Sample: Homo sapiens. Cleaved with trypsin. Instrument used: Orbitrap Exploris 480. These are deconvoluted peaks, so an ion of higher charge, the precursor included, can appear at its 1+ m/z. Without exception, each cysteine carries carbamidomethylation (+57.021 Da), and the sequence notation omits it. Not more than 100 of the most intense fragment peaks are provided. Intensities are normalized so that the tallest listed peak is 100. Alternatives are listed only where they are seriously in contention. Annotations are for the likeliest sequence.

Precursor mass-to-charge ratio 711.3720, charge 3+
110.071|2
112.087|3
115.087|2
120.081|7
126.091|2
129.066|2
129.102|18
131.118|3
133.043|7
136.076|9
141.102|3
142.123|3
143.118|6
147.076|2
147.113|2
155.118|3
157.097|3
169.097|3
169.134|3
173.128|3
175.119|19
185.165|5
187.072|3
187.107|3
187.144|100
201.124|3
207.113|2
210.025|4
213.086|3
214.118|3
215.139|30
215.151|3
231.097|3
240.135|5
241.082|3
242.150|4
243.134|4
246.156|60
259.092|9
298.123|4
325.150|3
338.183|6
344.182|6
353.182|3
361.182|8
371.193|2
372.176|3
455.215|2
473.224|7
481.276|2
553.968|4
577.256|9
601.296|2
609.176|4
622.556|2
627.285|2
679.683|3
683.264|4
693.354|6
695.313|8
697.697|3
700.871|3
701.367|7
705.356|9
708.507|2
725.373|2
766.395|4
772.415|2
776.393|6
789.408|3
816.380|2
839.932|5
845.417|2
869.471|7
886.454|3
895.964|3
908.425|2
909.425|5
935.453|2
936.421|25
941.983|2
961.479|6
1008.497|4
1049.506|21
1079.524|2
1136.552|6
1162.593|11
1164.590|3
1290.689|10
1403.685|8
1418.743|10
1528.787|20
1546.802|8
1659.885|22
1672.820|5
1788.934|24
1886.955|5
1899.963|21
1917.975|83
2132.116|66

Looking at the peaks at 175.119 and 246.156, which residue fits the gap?
The step is 71.037; alanine (A) has residue mass 71.037 and matches it.

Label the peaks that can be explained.
* 175.119 = y1 +R
* 246.156 = y2 +A
* 361.182 = y3 +N(deam)
* 577.256 = y5 +SE
* 705.356 = y6 +K
* 353.182 = y6++
* 776.393 = y7 +A
* 936.421 = y8 +C
* 1049.506 = y9 +L
* 1162.593 = y10 +I
* 1290.689 = y11 +K
* 1418.743 = y12 +Q
* 1546.802 = y13 +Q
* 1659.885 = y14 +L
* 1788.934 = y15 +E
* 1917.975 = y16 +E
* 215.139 = b2 +TI
* 344.182 = b3 +E
* 473.224 = b4 +E
* 1886.955 = b16
* 700.871 = y12-H2O++
* 701.367 = y12-NH3++
* 1528.787 = y13-H2O
* 1899.963 = y16-H2O
* 455.215 = b4-H2O
* 187.144 = a2
* 2132.116 = precursor
* 187.072 = internal-N(deam)A
* 231.097 = internal-EE-CO
* 241.082 = internal-EE-H2O
* 242.150 = internal-LQ
* 243.134 = internal-IE
* 259.092 = internal-EE
* 371.193 = internal-ELQ
* 372.176 = internal-IEE
* 112.087 = immonium R-NH3
* 133.043 = immonium C(cam)

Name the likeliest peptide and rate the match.
TIEELQQKILCAKSEN(deam)AR - 99%

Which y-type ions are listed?
y1, y2, y3, y5, y6, y7, y8, y9, y10, y11, y12, y13, y14, y15 and y16.

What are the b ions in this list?
b2, b3, b4 and b16.

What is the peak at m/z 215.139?
m/z 215.139 is identified as b2, representing the first 2 residues (TI), charge 1+.